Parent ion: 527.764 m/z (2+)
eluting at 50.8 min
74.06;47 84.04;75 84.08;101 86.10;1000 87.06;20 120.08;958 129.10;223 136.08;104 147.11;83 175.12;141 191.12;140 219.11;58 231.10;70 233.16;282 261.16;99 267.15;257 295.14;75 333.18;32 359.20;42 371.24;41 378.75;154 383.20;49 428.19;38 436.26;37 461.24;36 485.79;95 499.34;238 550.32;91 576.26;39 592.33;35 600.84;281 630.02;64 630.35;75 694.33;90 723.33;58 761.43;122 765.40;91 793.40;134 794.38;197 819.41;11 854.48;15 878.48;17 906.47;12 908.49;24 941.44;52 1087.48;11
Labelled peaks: 147.11 = y1 | 333.18 = y3 | 461.24 = y4 | 576.26 = y5 | 723.33 = y6 | 794.38 = y7 | 941.44 = y8 | 261.16 = b2 | 129.10 = y1-H2O | 233.16 = a2 | 191.12 = int. FA-CO | 219.11 = int. FA | 84.04 = imm(Q-NH3) | 84.08 = imm(K-NH3) | 86.10 = imm(L/I) | 120.08 = imm(F)
Peptide call: IFAFDQDAK [99%]
Mods: none | Chemical formula: C49H71N11O15 | Calculated mass: 1053.5131 Da | Backbone bonds with an ion: 7 of 8 | From protein: 28S rRNA (cytosine-C(5))-methyltransferase (Nsun5, Q8K4F6) | Order not fixed by the main ion series: D7-A8

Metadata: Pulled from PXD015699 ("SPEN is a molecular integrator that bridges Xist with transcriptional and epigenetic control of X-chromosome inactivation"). organism=Mus musculus. Recorded for this sample: material: nuclear extract; extract: GFP-trap immunoprecipitate. The proteins were cleaved with trypsin. Recorded with HCD fragmentation (instrument: Q Exactive HF-X).